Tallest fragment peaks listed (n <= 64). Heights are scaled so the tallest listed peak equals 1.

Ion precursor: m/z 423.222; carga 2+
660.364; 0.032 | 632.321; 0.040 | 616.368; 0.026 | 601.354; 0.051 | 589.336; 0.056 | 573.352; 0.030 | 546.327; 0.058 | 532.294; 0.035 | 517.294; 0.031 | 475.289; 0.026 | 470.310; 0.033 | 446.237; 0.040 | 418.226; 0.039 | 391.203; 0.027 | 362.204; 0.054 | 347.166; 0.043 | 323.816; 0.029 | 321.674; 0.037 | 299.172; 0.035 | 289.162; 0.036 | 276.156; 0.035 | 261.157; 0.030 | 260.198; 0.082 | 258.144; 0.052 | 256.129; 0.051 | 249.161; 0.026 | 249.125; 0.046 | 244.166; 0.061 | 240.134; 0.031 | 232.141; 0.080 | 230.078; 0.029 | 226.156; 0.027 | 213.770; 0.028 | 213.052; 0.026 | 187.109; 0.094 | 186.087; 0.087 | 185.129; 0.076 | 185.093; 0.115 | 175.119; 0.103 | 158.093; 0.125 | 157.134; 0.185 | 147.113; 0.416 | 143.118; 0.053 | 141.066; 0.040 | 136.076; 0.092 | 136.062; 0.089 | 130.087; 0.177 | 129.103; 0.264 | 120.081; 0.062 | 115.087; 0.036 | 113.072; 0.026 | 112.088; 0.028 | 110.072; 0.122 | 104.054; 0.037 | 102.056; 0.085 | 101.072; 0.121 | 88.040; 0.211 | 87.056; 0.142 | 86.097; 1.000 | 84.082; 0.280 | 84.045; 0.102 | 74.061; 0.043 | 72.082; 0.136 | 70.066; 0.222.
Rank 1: NDNELLK
How sure: more likely than not, 75%
Next best: none of these, less likely, 25%
Precursor neutral mass: 844.429 Da
Peak identities:
660.364; 0.032 "unknown" | 632.321; 0.040 "unknown" | 616.368; 0.026 "y5" | 601.354; 0.051 "unknown" | 589.336; 0.056 "unknown" | 573.352; 0.030 "unknown" | 546.327; 0.058 "unknown" | 532.294; 0.035 "unknown" | 517.294; 0.031 "unknown" | 475.289; 0.026 "unknown" | 470.310; 0.033 "unknown" | 446.237; 0.040 "unknown" | 418.226; 0.039 "unknown" | 391.203; 0.027 "unknown" | 362.204; 0.054 "unknown" | 347.166; 0.043 "unknown" | 323.816; 0.029 "unknown" | 321.674; 0.037 "unknown" | 299.172; 0.035 "unknown" | 289.162; 0.036 "unknown" | 276.156; 0.035 "unknown" | 261.157; 0.030 "unknown" | 260.198; 0.082 "y2" | 258.144; 0.052 "unknown" | 256.129; 0.051 "unknown" | 249.161; 0.026 "unknown" | 249.125; 0.046 "unknown" | 244.166; 0.061 "unknown" | 240.134; 0.031 "unknown" | 232.141; 0.080 "unknown" | 230.078; 0.029 "b2" | 226.156; 0.027 "unknown" | 213.770; 0.028 "unknown" | 213.052; 0.026 "b2-NH3" | 187.109; 0.094 "unknown" | 186.087; 0.087 "unknown" | 185.129; 0.076 "unknown" | 185.093; 0.115 "unknown" | 175.119; 0.103 "unknown" | 158.093; 0.125 "unknown" | 157.134; 0.185 "unknown" | 147.113; 0.416 "y1" | 143.118; 0.053 "unknown" | 141.066; 0.040 "unknown" | 136.076; 0.092 "unknown" | 136.062; 0.089 "unknown" | 130.087; 0.177 "y1-NH3" | 129.103; 0.264 "y1-H2O" | 120.081; 0.062 "unknown" | 115.087; 0.036 "unknown" | 113.072; 0.026 "unknown" | 112.088; 0.028 "unknown" | 110.072; 0.122 "unknown" | 104.054; 0.037 "unknown" | 102.056; 0.085 "imm E" | 101.072; 0.121 "unknown" | 88.040; 0.211 "imm D" | 87.056; 0.142 "a1" | 86.097; 1.000 "imm L/I" | 84.082; 0.280 "imm K-NH3" | 84.045; 0.102 "imm E-H2O" | 74.061; 0.043 "unknown" | 72.082; 0.136 "unknown" | 70.066; 0.222 "unknown".

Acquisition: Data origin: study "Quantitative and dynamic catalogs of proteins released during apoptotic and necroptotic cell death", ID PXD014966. Material from Homo sapiens was analysed. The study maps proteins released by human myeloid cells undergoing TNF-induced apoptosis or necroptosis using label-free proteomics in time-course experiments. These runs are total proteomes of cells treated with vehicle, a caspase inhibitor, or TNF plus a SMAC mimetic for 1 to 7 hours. The digestion used trypsin. Method used for fragmentation: HCD.